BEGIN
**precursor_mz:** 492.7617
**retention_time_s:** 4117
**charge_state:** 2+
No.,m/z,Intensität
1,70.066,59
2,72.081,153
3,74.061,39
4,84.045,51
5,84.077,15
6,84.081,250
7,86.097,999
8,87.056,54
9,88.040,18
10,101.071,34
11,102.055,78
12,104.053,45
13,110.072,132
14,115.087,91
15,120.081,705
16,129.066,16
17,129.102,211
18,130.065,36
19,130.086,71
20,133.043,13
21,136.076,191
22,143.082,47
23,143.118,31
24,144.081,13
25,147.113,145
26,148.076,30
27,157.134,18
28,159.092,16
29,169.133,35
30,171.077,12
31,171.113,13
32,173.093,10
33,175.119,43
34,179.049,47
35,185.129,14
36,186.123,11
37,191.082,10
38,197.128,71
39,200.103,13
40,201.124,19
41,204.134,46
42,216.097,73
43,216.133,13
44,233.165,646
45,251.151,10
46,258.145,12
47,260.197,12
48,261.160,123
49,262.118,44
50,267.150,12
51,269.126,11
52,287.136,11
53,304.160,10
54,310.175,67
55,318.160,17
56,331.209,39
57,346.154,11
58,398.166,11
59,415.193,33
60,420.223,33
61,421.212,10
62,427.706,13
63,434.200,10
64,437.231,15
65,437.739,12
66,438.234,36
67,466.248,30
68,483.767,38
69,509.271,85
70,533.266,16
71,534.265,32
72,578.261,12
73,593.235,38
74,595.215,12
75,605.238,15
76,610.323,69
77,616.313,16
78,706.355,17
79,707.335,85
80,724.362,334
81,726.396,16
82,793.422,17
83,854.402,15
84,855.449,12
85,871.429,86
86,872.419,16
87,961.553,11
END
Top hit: LFNTAQYK - 0.99
PTMs: none | Calculated mass: 983.5076 Da | Error: +1.2 ppm | Source protein: Beta-arrestin-1 (ARRB1, P49407) | Residues: 243-250 | Order not fixed by the main ion series: none
Peak labels: 86.10: immonium L/I, 120.08: immonium F, 233.17: a2, 724.36: y6, 84.08: immonium K-NH3, 129.10: y1-H2O, 136.08: immonium Y, 147.11: y1, 261.16: b2, 871.43: y7, 509.27: y4, 707.34: y6-NH3, 216.10: int. NT, 130.09: y1-NH3, 610.32: y5, 310.18: y2, 87.06: immonium N, 84.05: immonium Q-NH3, 262.12: int. FN, 74.06: immonium T, 438.23: y3, 101.07: immonium Q, 420.22: y3-H2O, 415.19: int. NTAQ, 706.36: y6-H2O, 854.40: y7-NH3, 427.71: y7-NH3++, 200.10: int. AQ, 287.14: int. NTA, 269.13: int. NTA-H2O, 434.20: int. FNTA, 173.09: int. TA

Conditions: Organism(s): Homo sapiens. MS2 fragmentation method: HCD.